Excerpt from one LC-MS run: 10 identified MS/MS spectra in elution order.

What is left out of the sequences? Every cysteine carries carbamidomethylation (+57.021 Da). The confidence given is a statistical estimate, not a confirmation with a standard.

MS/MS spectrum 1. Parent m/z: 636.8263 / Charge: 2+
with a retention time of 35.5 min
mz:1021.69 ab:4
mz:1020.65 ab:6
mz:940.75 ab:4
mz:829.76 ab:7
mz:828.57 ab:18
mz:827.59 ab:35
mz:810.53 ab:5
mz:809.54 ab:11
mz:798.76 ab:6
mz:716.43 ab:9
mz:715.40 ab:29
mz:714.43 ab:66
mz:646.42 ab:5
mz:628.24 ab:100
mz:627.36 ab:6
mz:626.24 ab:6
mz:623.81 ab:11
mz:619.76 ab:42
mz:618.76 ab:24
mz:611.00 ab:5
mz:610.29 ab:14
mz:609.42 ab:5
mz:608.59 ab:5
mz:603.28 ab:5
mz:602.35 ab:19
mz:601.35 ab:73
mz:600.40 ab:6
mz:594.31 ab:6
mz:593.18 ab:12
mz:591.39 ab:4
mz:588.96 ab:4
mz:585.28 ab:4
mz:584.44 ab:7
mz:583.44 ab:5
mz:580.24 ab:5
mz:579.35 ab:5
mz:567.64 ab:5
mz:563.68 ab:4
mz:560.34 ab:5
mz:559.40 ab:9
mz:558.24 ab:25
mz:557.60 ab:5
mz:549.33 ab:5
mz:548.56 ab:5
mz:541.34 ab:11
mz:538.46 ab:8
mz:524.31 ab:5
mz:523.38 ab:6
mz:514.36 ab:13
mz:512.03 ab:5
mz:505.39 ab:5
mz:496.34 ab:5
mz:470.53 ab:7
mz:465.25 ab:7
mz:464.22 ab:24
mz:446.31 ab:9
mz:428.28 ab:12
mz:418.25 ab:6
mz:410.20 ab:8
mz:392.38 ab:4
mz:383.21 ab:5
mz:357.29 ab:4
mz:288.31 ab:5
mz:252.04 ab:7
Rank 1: ASSSLILHCER
Reliability: confident, 99%
Alternatives: none close
Mods: only the fixed ones | Chemical formula: C52H89N17O18S | Mass error: +6.9 ppm | Precursor neutral mass: 1271.638 Da
Annotation: 428.28 b5-H2O, 446.31 b5, 464.22 y3, 465.25 y3 M+1, 514.36 y8++, 541.34 b6-H2O, 559.40 b6, 601.35 y4, 602.35 y4 M+1, 628.24 parent-H2O++, 714.43 y5, 715.40 y5 M+1, 809.54 b8, 827.59 y6, 828.57 y6 M+1

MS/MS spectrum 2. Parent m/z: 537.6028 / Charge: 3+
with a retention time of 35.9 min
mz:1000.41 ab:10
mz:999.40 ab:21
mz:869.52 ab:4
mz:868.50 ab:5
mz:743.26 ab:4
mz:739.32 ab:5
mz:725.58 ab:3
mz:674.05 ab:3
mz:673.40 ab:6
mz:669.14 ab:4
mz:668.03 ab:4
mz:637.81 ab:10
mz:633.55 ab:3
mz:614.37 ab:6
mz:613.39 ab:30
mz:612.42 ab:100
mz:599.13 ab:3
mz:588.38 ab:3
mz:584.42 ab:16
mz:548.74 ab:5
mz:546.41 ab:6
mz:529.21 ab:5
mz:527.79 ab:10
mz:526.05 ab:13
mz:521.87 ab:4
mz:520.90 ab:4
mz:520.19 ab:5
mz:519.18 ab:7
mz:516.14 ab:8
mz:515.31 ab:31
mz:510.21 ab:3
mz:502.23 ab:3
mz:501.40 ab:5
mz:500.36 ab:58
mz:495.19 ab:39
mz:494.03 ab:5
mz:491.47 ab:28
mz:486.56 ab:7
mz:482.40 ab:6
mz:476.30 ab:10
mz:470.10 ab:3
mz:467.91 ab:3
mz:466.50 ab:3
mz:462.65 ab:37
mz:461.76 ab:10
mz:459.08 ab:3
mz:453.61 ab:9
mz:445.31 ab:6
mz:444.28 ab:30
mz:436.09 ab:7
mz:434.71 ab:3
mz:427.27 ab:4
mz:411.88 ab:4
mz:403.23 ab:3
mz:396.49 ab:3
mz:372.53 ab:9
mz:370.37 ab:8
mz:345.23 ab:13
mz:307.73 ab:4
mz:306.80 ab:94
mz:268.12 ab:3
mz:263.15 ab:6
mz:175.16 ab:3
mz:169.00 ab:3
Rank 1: GAHEKTDEMPAVAVR
Reliability: confident, 99%
Alternatives: none close
Mods: none | Chemical formula: C67H111N21O23S | Mass error: -1.0 ppm | Precursor neutral mass: 1609.787 Da
Annotation: 175.16 y1, 306.80 y6++, 345.23 y3, 372.53 y7++, 427.27 y4-NH3, 434.71 b8++, 444.28 y4, 445.31 y4 M+1, 491.47 b9-H2O++, 495.19 y13+++, 500.36 b9++, 515.31 y5, 516.14 y5 M+1, 548.74 b10++, 584.42 b11++, 612.42 y6, 613.39 y6 M+1, 673.40 y12++, 739.32 b7, 868.50 b8, 999.40 b9, 1000.41 b9 M+1

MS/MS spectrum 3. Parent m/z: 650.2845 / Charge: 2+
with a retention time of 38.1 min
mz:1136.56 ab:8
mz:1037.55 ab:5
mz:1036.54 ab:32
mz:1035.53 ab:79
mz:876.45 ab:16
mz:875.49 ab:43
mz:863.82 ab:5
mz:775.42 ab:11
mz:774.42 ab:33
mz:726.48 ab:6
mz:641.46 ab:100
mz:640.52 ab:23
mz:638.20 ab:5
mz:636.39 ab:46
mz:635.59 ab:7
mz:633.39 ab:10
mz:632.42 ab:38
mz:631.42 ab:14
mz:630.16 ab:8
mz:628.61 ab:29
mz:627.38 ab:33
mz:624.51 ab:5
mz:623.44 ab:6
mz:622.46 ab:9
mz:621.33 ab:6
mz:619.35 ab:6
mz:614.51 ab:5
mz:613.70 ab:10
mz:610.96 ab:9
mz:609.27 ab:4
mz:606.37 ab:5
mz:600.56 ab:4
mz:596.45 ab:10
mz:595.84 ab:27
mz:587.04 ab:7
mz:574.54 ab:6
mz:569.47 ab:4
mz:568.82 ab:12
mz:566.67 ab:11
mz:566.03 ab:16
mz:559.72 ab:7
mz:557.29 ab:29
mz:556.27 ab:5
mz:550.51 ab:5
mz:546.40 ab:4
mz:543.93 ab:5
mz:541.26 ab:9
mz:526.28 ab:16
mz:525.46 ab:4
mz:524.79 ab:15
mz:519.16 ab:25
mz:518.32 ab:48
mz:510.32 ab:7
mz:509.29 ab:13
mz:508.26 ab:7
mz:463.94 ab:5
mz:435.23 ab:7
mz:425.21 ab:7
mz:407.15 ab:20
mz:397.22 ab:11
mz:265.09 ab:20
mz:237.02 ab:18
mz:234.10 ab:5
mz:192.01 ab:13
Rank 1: YTCTFTEYSK
Reliability: confident, 99%
Alternatives: none close
Mods: only the fixed ones | Chemical formula: C58H82N12O20S | Mass error: +4.3 ppm | Precursor neutral mass: 1298.554 Da
Annotation: 234.10 y2, 265.09 b2, 397.22 a3 or y3, 407.15 b3-H2O, 425.21 b3, 509.29 y4-NH3 or y8-H2O++, 518.32 y8++, 526.28 b4 or y4, 568.82 y9++, 609.27 y5-H2O, 627.38 y5, 641.46 parent-H2O++, 774.42 y6, 775.42 y6 M+1, 875.49 y7, 876.45 y7 M+1, 1035.53 y8, 1036.54 y8 M+1, 1136.56 y9

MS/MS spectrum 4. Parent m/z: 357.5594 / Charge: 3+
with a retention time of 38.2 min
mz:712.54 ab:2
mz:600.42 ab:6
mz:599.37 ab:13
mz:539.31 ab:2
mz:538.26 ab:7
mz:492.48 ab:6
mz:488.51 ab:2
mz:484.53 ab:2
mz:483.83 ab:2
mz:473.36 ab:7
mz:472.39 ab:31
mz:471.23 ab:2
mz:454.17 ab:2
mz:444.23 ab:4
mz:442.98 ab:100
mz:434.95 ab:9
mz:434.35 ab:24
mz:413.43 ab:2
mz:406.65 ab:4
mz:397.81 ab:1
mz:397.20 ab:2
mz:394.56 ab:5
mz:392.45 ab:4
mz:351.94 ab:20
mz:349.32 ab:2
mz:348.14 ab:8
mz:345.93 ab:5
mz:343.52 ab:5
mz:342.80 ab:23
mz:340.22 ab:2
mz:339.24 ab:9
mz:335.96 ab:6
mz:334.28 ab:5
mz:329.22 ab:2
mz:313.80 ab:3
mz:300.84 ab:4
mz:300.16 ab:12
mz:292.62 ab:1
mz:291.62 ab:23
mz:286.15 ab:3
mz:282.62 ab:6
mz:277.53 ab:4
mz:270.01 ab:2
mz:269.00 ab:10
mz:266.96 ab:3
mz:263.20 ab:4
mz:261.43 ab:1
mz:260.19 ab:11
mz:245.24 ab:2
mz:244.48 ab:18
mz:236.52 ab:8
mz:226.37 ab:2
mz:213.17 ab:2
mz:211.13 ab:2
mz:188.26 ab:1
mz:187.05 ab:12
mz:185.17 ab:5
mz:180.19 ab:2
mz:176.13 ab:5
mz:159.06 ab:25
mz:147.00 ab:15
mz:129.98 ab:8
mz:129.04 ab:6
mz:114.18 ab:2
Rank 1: SVRAGQIVIK
Reliability: confident, 99%
Alternatives: none close
Mods: none | Chemical formula: C47H87N15O13 | Mass error: -4.1 ppm | Precursor neutral mass: 1069.656 Da
Annotation: 129.04 y1-H2O, 129.98 y1-NH3, 147.00 y1, 159.06 a2, 187.05 b2, 236.52 b5++ or y4++, 260.19 y2, 300.16 b6++, 329.22 y6++, 348.14 b7-NH3++ or b7-H2O++, 351.94 parent-H2O+++, 442.98 y8++, 471.23 b5, 472.39 y4, 473.36 y4 M+1, 492.48 y9++, 599.37 b6, 712.54 b7

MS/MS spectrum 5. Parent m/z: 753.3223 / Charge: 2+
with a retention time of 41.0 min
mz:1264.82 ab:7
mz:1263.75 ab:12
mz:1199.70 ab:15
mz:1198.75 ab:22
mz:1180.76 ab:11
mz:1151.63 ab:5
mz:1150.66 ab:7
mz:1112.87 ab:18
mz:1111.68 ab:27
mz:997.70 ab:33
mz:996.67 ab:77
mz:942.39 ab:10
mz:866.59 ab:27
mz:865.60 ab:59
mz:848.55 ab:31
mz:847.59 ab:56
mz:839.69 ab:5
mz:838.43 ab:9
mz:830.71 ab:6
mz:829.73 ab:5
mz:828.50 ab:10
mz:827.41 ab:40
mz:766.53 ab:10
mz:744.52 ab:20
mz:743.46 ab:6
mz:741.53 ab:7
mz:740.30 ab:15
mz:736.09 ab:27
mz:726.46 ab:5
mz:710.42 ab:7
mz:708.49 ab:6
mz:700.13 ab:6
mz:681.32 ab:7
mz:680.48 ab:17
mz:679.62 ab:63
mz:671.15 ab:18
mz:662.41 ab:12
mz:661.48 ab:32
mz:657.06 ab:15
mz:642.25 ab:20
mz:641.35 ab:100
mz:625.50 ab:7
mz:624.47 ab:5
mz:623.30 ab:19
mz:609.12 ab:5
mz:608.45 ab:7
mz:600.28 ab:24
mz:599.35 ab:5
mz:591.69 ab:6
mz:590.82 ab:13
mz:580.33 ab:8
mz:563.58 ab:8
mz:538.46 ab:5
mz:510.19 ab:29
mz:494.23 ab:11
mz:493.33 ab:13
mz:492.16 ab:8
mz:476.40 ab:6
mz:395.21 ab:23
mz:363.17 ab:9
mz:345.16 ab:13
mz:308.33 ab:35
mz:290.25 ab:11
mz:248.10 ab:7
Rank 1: NQIHSVSVMDSCE
Reliability: confident, 99%
Alternatives: none close
Mods: only the fixed ones | Chemical formula: C59H96N18O24S2 | Mass error: +0.9 ppm | Precursor neutral mass: 1504.630 Da
Annotation: 290.25 y2-H2O, 308.33 y2, 395.21 y3, 476.40 b4-NH3, 493.33 b4, 510.19 y4, 580.33 b5, 623.30 y5-H2O, 624.47 y5-H2O M+1, 641.35 y5, 642.25 y5 M+1, 661.48 b6-H2O, 662.41 b6-H2O M+1, 679.62 b6, 680.48 b6 M+1, 740.30 y6, 744.52 parent-H2O++, 766.53 b7, 827.41 y7, 828.50 y7 M+1, 847.59 b8-H2O, 848.55 b8-H2O M+1, 865.60 b8, 866.59 b8 M+1, 996.67 b9, 997.70 b9 M+1, 1111.68 b10, 1112.87 b10 M+1, 1150.66 y10, 1151.63 y10 M+1, 1180.76 b11-H2O, 1198.75 b11, 1199.70 b11 M+1, 1263.75 y11, 1264.82 y11 M+1

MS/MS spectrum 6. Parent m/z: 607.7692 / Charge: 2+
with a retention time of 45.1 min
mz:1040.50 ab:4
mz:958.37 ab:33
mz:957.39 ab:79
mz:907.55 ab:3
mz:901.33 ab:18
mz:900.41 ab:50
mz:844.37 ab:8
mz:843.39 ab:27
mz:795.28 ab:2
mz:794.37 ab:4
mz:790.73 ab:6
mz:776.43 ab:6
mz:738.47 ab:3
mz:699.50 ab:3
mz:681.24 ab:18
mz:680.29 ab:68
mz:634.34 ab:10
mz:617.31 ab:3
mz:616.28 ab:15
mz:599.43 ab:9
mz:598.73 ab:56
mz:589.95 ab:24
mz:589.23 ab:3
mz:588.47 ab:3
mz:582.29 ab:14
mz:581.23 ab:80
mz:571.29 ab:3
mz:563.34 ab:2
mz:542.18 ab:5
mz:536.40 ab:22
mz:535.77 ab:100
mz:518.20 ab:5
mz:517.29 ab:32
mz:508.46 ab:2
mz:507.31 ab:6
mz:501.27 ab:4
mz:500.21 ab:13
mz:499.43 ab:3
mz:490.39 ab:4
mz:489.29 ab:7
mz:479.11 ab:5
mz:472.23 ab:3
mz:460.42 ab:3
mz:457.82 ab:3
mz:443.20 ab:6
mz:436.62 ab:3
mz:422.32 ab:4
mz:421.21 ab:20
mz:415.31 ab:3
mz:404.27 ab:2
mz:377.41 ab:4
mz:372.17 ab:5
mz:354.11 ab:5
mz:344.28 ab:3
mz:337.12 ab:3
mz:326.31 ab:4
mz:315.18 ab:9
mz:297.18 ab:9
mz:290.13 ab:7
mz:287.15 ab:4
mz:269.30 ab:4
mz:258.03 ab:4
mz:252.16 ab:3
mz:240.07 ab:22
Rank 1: GSIGGYVCMDR
Reliability: confident, 99%
Alternatives: none close
Mods: only the fixed ones | Chemical formula: C49H79N15O17S2 | Mass error: +1.5 ppm | Precursor neutral mass: 1213.524 Da
Annotation: 240.07 b3-H2O, 287.15 a4, 290.13 y2, 297.18 b4-H2O, 315.18 b4, 354.11 b5-H2O, 372.17 b5, 404.27 y3-NH3, 421.21 y3, 507.31 a6, 517.29 b6-H2O, 518.20 b6-H2O M+1, 535.77 y9++, 581.23 y4, 582.29 y4 M+1, 598.73 parent-H2O++, 616.28 b7-H2O, 617.31 b7-H2O M+1, 634.34 b7, 680.29 y5, 681.24 y5 M+1, 776.43 b8-H2O, 794.37 b8, 795.28 b8 M+1, 843.39 y6, 844.37 y6 M+1, 900.41 y7, 901.33 y7 M+1, 957.39 y8, 958.37 y8 M+1, 1040.50 b10

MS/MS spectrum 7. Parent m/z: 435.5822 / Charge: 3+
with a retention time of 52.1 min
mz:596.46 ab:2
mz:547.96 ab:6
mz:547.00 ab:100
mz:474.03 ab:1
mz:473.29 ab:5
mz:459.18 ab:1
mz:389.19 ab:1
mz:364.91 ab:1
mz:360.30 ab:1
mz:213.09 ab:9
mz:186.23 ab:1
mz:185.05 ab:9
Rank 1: LVFADRDVITR
Reliability: fairly confident, 90%
Alternatives: none close
Mods: none | Chemical formula: C58H97N17O17 | Mass error: -0.0 ppm | Precursor neutral mass: 1303.725 Da
Annotation: 185.05 a2, 213.09 b2, 473.29 y8++, 547.00 y9++, 596.46 y10++

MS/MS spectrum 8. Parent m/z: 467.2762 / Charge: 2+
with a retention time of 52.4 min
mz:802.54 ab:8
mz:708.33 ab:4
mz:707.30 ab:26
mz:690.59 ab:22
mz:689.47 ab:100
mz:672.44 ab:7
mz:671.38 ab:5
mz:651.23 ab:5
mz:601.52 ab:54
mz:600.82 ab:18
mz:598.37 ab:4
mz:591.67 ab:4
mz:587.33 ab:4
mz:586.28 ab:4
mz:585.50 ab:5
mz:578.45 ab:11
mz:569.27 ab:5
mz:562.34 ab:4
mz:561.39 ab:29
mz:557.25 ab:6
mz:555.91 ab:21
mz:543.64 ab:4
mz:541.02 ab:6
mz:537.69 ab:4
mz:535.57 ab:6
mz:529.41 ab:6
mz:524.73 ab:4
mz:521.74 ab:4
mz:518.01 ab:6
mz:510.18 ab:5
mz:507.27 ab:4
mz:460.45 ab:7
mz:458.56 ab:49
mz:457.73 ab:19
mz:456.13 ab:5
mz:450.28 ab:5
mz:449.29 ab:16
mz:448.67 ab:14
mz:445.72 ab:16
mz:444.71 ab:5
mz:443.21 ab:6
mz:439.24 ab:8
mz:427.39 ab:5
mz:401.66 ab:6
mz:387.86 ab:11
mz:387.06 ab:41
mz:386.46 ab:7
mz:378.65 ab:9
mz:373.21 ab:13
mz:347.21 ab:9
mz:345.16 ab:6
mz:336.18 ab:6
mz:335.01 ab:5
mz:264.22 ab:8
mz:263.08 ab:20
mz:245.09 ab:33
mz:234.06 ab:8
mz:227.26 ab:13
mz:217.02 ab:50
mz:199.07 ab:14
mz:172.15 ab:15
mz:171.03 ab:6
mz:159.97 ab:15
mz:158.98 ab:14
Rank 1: MIQTILSK
Reliability: confident, 99%
Alternatives: none close
Mods: none | Chemical formula: C41H76N10O12S | Mass error: +1.5 ppm | Precursor neutral mass: 932.538 Da
Annotation: 217.02 a2, 227.26 b2-H2O, 234.06 y2, 245.09 b2, 347.21 y3, 373.21 b3, 443.21 y4-NH3, 458.56 parent-H2O++, 460.45 y4, 561.39 y5, 562.34 y5 M+1, 569.27 b5-H2O, 587.33 b5, 671.38 y6-H2O, 689.47 y6, 690.59 y6 M+1, 802.54 y7

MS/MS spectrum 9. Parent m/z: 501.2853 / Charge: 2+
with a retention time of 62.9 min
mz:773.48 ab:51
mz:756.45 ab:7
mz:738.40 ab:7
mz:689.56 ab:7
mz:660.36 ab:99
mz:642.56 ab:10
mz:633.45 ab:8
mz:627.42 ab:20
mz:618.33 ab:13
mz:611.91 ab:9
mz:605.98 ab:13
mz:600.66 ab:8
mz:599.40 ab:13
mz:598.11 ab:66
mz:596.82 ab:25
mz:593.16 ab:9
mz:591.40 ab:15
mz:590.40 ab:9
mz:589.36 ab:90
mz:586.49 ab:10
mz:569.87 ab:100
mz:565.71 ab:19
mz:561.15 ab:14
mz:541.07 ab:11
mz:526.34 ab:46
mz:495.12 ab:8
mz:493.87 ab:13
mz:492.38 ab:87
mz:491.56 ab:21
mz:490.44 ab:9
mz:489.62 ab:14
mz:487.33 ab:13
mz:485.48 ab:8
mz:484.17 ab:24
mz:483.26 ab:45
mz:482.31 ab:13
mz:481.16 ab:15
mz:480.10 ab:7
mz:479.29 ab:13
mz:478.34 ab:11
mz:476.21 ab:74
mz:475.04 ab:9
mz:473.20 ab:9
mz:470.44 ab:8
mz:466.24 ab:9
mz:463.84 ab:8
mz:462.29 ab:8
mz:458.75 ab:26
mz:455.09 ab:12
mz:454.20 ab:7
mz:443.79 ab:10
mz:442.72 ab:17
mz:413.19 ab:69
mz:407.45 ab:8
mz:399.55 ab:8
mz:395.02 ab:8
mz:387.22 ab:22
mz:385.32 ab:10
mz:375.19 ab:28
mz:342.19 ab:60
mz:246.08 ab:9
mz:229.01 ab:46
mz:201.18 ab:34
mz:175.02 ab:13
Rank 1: DLLALTEAR
Reliability: confident, 99%
Alternatives: none close
Mods: none | Chemical formula: C43H76N12O15 | Mass error: +0.7 ppm | Precursor neutral mass: 1000.556 Da
Annotation: 175.02 y1, 201.18 a2, 229.01 b2, 246.08 y2, 342.19 b3, 375.19 y3, 387.22 y7++, 413.19 b4, 476.21 y4, 492.38 parent-H2O++, 526.34 b5, 589.36 y5, 590.40 y5 M+1, 627.42 b6, 660.36 y6, 738.40 b7-H2O, 773.48 y7

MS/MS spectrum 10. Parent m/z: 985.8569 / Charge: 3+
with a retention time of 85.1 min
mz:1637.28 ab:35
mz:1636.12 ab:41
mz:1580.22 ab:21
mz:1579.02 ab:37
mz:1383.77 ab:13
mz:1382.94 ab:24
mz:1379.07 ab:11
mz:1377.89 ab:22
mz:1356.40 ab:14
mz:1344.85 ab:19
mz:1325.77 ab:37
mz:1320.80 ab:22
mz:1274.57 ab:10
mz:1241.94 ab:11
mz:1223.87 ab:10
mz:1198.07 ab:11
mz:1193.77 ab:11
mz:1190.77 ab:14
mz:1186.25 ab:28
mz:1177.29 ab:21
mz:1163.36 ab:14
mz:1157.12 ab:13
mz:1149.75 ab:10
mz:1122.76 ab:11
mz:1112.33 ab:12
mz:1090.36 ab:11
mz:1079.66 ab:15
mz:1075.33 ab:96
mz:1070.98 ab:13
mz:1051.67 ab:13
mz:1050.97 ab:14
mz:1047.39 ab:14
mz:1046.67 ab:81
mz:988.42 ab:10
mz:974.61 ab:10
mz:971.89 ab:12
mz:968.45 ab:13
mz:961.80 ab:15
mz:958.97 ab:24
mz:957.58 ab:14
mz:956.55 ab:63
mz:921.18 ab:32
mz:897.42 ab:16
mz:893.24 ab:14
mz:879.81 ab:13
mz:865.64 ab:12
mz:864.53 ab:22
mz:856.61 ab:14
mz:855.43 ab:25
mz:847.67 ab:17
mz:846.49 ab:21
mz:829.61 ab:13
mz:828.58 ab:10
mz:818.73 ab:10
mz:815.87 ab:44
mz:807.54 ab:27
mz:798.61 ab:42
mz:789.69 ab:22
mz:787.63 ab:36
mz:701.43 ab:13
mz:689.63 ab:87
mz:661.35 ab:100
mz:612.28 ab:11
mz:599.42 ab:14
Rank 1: GPIGPQGSLGPPGPLGPVGPPGLTGPPGSMGPR
Reliability: fairly confident, 90%
Alternatives: none close
Mods: none | Chemical formula: C132H211N37O38S | Mass error: +1.8 ppm | Precursor neutral mass: 2954.549 Da
Annotation: 689.63 y15++, 701.43 y7, 787.63 y17++, 798.61 y8, 807.54 b9, 815.87 y18++, 818.73 b19++, 846.49 b10-H2O, 855.43 y9, 856.61 y9 M+1, 864.53 b10, 865.64 b10 M+1, 921.18 y20++, 956.55 y10, 957.58 y10 M+1, 961.80 b11, 1046.67 y23++, 1075.33 y24++, 1079.66 b25++, 1223.87 y13, 1320.80 y14, 1325.77 b15, 1344.85 y30++, 1377.89 y15, 1379.07 y15 M+1, 1382.94 b16, 1383.77 b16 M+1, 1579.02 b18, 1636.12 b19, 1637.28 b19 M+1

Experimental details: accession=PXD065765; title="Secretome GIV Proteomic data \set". Sample: Grouper iridovirus. Sample conditions: strain: grouper kidney (GK) cell line; material: culture supernatant (secretome); treatment: Grouper iridovirus infection; dose: MOI 0.1; time: 24 hours post infection; extract: 0.1 µm filtered, 3 kDa concentrated supernatant proteins. Protease: trypsin. Peptides were fragmented with CID and the spectra were recorded on LTQ Orbitrap Velos. Fragment tolerance: 0.5 m/z.